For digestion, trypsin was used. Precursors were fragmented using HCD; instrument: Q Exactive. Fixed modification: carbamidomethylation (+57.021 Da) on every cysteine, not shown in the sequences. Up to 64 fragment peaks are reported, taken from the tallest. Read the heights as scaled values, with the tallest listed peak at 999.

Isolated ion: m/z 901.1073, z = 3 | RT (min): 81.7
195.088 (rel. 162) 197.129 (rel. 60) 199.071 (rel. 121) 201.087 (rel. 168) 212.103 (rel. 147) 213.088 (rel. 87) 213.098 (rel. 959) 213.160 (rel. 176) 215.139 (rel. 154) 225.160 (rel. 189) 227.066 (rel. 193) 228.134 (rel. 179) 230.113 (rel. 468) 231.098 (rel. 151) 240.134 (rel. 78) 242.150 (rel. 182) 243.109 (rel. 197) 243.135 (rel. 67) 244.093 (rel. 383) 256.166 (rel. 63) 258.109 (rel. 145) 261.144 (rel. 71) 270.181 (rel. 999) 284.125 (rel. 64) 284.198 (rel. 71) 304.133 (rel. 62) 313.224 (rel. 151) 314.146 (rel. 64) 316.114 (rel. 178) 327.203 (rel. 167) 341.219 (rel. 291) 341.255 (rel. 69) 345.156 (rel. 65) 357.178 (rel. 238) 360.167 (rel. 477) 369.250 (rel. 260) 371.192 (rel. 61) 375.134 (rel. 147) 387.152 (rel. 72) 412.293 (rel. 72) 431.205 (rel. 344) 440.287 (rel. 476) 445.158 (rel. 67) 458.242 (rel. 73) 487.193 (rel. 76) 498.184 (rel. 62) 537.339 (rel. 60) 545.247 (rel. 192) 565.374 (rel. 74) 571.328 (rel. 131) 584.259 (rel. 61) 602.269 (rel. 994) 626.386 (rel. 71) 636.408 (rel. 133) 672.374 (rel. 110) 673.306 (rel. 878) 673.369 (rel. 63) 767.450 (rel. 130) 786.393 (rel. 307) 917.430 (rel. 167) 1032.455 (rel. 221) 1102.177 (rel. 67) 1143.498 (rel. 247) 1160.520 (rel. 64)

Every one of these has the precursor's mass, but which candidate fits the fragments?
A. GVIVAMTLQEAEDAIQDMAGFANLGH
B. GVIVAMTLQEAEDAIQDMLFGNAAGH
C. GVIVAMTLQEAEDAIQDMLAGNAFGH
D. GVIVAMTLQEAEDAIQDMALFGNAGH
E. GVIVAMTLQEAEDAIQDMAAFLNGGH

Option C, GVIVAMTLQEAEDAIQDMLAGNAFGH. Count of matched b and y ions: 10 for A, 11 for B, 15 for C, 11 for D and 10 for E.

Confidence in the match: almost certain
Interpreted peaks: y2-H2O+ = 195.09, internal TL-H2O = 197.13, internal EA = 201.09, y2+ = 213.10, internal VI = 213.16, internal TL = 215.14, internal QE-CO = 230.11, internal LQ = 242.15, internal AGN = 243.11, internal QD = 244.09, internal QE = 258.11, b3+ = 270.18, internal IVA = 284.20, internal AMT = 304.13, internal AGNA = 314.15, internal AED = 316.11, a4+ = 341.26, internal IQD = 357.18, y3+ = 360.17, b4+ = 369.25, internal LQE = 371.19, internal QDM = 375.13, internal AEDA = 387.15, a5+ = 412.29, y4+ = 431.21, b5+ = 440.29, internal EAED = 445.16, y5+ = 545.25, b6+ = 571.33, y6+ = 602.27, b7+ = 672.37, y7+ = 673.31, b8-H2O+ = 767.45, y8+ = 786.39, y9+ = 917.43, y10+ = 1032.46, y11-NH3+ = 1143.50, y11+ = 1160.52